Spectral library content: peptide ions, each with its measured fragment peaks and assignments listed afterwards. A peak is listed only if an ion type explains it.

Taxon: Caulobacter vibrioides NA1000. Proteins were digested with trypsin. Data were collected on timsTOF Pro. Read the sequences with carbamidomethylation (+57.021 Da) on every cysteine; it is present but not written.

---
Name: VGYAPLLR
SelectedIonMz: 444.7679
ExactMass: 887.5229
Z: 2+
MZ: [227.176, 271.175, 288.200, 320.158, 324.229, 384.253, 401.294, 481.313, 498.341, 552.349, 569.375, 732.440, 789.462]
intensity: [0.011, 0.020, 0.026, 0.041, 0.038, 0.022, 0.011, 0.169, 1.000, 0.014, 0.309, 0.408, 0.909]
ann: ["int(LL)", "y2-NH3", "y2", "b3", "int(PLL)", "y3-NH3", "y3", "y4-NH3", "y4", "y5-NH3", "y5", "y6", "y7"]
Estimated confidence: near certain

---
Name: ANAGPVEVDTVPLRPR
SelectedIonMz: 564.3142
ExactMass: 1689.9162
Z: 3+
MZ: [257.121, 419.770, 477.283, 477.781, 582.332, 591.333, 621.382, 638.411, 640.882, 689.393, 717.906, 758.919, 810.456, 838.525, 1052.620, 1280.724, 1505.846]
intensity: [0.053, 0.104, 0.042, 0.047, 0.060, 0.301, 0.055, 0.096, 0.065, 0.799, 0.421, 0.090, 0.092, 0.079, 0.585, 0.270, 1.000]
ann: ["b3", "y7^2", "y8^2", "y8^2 iso1", "y10-H2O^2", "y10^2", "y5-NH3", "y5", "y11^2", "y12^2", "y13^2", "b15^2", "y15^2", "y7", "y9", "y11", "y14"]
Estimated confidence: near certain

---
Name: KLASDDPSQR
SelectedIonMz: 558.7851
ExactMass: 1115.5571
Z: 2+
MZ: [383.227, 487.260, 515.286, 550.275, 550.779, 602.286, 630.306, 717.319, 787.317, 804.345, 875.386, 988.466, 1116.565]
intensity: [0.011, 0.263, 0.019, 0.016, 0.021, 0.048, 0.077, 0.024, 0.011, 0.044, 0.197, 0.073, 1.000]
ann: ["b4-NH3", "y4", "b5", "prec-NH3^2", "prec-NH3^2 iso1", "y5", "b6", "y6", "y7-NH3", "y7", "y8", "y9", "prec"]
Estimated confidence: near certain

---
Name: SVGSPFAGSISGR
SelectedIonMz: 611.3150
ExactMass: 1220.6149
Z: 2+
MZ: [242.115, 244.126, 313.150, 316.166, 331.162, 410.207, 428.216, 432.256, 460.217, 518.264, 518.766, 519.288, 557.273, 576.309, 602.311, 628.308, 647.346, 703.341, 794.415, 873.453, 891.468, 978.503, 1017.513, 1035.522, 1221.625]
intensity: [0.011, 0.047, 0.016, 0.031, 0.096, 0.017, 0.026, 0.011, 0.017, 0.016, 0.020, 0.053, 0.010, 0.257, 0.068, 0.021, 0.226, 0.016, 0.156, 0.017, 1.000, 0.091, 0.099, 0.212, 0.108]
ann: ["int(GSP)", "b3", "b4-H2O", "int(PFA)", "b4", "b5-H2O", "b5", "y4", "int(PFAGS)", "y11^2", "y11^2 iso1", "y5", "b6-H2O", "y6", "prec-H2O^2", "b7-H2O", "y7", "b8", "y8", "y9-H2O", "y9", "y10", "y11-H2O", "y11", "prec"]
Estimated confidence: near certain

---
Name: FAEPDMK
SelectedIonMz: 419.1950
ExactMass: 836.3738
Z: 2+
MZ: [278.152, 344.126, 393.180, 472.221, 490.234, 601.264, 619.280, 690.319]
intensity: [0.085, 0.221, 0.096, 0.144, 1.000, 0.368, 0.385, 0.750]
ann: ["y2", "int(PDM)", "y3", "y4-H2O", "y4", "y5-H2O", "y5", "y6"]
Estimated confidence: near certain